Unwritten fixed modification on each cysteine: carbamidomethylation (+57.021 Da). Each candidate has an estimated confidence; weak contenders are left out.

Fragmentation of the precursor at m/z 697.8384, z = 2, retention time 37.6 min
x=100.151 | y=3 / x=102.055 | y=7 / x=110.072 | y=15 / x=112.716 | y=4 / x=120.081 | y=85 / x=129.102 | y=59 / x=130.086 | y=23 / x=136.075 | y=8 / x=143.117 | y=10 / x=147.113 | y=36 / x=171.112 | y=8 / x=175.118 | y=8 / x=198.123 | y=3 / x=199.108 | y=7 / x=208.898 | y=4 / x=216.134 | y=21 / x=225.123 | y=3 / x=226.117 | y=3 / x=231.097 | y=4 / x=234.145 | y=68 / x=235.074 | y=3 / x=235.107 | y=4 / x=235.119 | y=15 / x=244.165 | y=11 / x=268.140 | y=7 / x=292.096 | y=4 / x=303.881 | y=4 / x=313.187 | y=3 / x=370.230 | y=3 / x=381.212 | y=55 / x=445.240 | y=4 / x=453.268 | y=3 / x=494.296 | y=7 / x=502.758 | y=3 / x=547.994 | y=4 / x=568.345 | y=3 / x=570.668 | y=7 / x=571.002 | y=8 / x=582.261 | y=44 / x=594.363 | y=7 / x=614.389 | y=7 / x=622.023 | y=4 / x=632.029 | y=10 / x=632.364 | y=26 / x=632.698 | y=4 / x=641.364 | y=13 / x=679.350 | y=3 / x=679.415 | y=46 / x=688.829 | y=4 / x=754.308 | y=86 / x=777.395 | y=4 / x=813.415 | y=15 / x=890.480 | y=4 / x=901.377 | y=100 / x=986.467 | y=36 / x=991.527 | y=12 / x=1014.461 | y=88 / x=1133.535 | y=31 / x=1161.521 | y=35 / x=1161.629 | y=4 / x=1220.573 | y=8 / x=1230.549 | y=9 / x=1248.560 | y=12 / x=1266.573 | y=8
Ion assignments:
147.113 y1
234.145 y2
381.212 y3
494.296 y4
641.364 y5
813.415 y7
268.140 b2
582.261 b5
754.308 b7
901.377 b8
1014.461 b9
1161.521 b10
1248.560 b11
129.102 y1-H2O
130.086 y1-NH3
216.134 y2-H2O
1230.549 b11-H2O
986.467 a9
1133.535 a10
1220.573 a11
688.829 parent-H2O^2+
235.107 int(FS)
120.081 imm(F)
Matches:
* (-17.03)-QRAQDGDFIFSK, 99%
Molecular formula: C62H91N17O20; Theoretical neutral mass: 1393.6626 Da; Precursor error: -0.3 ppm; Share of listed intensity explained: 74%; Source protein: Prostaglandin F2 receptor negative regulator (PTGFRN, Q9P2B2); Location: 481-492; Protein's organism: Homo sapiens; Measured neutral mass: 1393.662 Da; Order not fixed by the main ion series: Q1-R2, A3-D5, G6-D7

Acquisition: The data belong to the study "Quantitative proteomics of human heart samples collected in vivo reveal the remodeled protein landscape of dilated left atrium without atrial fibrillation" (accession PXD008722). Organism of origin: Homo sapiens. Protease for the digest: trypsin. Recorded with HCD fragmentation (instrument: Q Exactive).